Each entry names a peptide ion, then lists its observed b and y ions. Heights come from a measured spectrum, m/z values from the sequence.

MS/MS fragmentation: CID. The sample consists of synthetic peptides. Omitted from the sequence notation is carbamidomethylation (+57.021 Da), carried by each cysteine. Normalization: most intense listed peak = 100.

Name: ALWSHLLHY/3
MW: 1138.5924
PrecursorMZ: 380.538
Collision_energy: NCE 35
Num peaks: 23
160.0737 1 y2^2
182.0812 1 y1
185.1284 8 b2
216.6157 1 y3^2
273.1577 1 y4^2
298.1530 1 b5^2
319.1401 1 y2
341.6872 2 y5^2
354.6950 1 b6^2
371.2078 1 b3
385.2032 1 y6^2
411.2371 1 b7^2
432.2242 1 y3
458.2398 1 b4
478.2429 100 y7^2
534.7849 4 y8^2
545.3082 1 y4
595.2987 1 b5
682.3671 1 y5
708.3828 1 b6
769.3992 1 y6
821.4669 1 b7
955.4785 1 y7

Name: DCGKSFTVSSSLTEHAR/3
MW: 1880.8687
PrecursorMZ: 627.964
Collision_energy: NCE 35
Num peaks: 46
192.1111 1 y3^2
231.0943 2 b4^2
246.1561 9 y2
276.0649 6 b2
307.1562 3 y5^2
333.0863 3 b3
348.1445 5 b6^2
383.2150 39 y3
407.2143 13 y7^2
448.2025 5 b8^2
450.7303 10 y8^2
461.1813 7 b4
491.7186 10 b9^2
494.2463 23 y9^2
512.2576 27 y4
535.2346 32 b10^2
543.7805 20 y10^2
548.2133 9 b5
578.7506 11 b11^2
594.3044 23 y11^2
613.3052 100 y5
635.2926 3 b12^2
667.8386 14 y12^2
685.8165 8 b13^2
695.2817 8 b6
711.3546 25 y13^2
726.3893 37 y6
750.3378 7 b14^2
775.4021 22 y14^2
796.3294 15 b7
803.9128 28 y15^2
813.4213 25 y7
818.8672 30 b15^2
854.3858 14 b16^2
895.3978 12 b8
900.4534 19 y8
982.4299 7 b9
987.4854 18 y9
1069.4619 5 b10
1086.5538 3 y10
1156.4939 5 b11
1187.6014 2 y11
1269.5780 1 b12
1370.6256 1 b13
1499.6682 1 b14
1606.8184 1 y15

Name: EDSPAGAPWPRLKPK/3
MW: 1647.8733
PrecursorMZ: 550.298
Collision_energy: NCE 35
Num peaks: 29
243.1759 2 y4^2
244.1656 2 y2
245.0768 2 b2
321.2265 1 y5^2
332.1089 6 b3
369.7529 4 y6^2
372.2605 1 y3
429.1616 2 b4
462.7925 24 y7^2
485.3446 2 y4
500.1987 2 b5
511.3189 57 y8^2
546.8375 1 y9^2
557.2202 1 b6
575.3482 100 y10^2
610.8668 22 y11^2
628.2573 2 b7
639.3173 6 b12^2
641.4457 1 y5
659.3931 31 y12^2
702.9092 23 y13^2
703.3647 23 b13^2
725.3101 2 b8
738.4985 2 y6
751.8912 4 b14^2
760.4226 4 y14^2
911.3893 1 b9
924.5778 1 y7
1021.6306 1 y8